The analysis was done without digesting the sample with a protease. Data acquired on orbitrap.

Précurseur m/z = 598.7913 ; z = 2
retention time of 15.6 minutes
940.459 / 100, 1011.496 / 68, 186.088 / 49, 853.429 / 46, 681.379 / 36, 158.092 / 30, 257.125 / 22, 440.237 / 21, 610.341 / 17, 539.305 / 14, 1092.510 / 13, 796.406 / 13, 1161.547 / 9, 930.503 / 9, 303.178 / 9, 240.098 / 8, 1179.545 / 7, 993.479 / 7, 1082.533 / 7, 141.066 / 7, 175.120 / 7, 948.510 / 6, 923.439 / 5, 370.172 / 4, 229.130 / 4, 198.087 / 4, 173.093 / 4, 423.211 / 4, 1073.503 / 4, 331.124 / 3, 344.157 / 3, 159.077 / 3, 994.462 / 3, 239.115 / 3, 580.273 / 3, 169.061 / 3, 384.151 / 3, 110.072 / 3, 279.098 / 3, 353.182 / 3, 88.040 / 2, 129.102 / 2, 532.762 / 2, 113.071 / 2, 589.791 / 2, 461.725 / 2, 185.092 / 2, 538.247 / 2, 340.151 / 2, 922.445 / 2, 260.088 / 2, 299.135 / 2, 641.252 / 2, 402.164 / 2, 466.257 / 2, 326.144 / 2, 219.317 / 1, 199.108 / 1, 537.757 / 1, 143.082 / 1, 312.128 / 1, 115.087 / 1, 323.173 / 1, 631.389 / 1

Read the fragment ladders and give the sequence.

The precursor m/z of 598.7913 at charge 2+ translates to a neutral mass of 1195.568 Da.

Series: y; read from: C-terminus; start: water plus a proton (19.018):
y1 175.120: +156.102 = R
y2 303.178: +128.058 = Q
y3 440.237: +137.059 = H
y4 539.305: +99.068 = V
y5 610.341: +71.036 = A
y6 681.379: +71.038 = A
y7 796.406: +115.027 = D
y8 853.429: +57.023 = G
y9 940.459: +87.030 = S
y10 1011.496: +71.037 = A
y11 1082.533: +71.037 = A
The gap from the last y ion to the whole peptide (MH+) is 114.04, which corresponds to N

b ions: N-terminus first, starting mass one proton (1.007):
b2 186.088: +185.081 = a gap consistent with A + N, or G + Q
b3 257.125: +71.037 = A
b4 344.157: +87.032 = S

Sequence matched: NAASGDAAVHQR (theoretical mass 1195.569 Da).

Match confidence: secure
Ions assigned:
175.120	y1
303.178	y2
440.237	y3
539.305	y4
610.341	y5
681.379	y6
796.406	y7
853.429	y8
940.459	y9
1011.496	y10
1082.533	y11
186.088	b2
257.125	b3
344.157	b4
423.211	y3-NH3
922.445	y9-H2O
923.439	y9-NH3
461.725	y9-H2O 2+
993.479	y10-H2O
994.462	y10-NH3
532.762	y11-H2O 2+
169.061	b2-NH3
239.115	b3-H2O
240.098	b3-NH3
326.144	b4-H2O
384.151	b5-NH3
641.252	b8-NH3
158.092	a2
229.130	a3
589.791	precursor-H2O 2+
115.087	internal AA-CO
141.066	internal AS-H2O
143.082	internal AA
159.077	internal AS
260.088	internal SGD
331.124	internal ASGD
88.040	imm(D)
110.072	imm(H)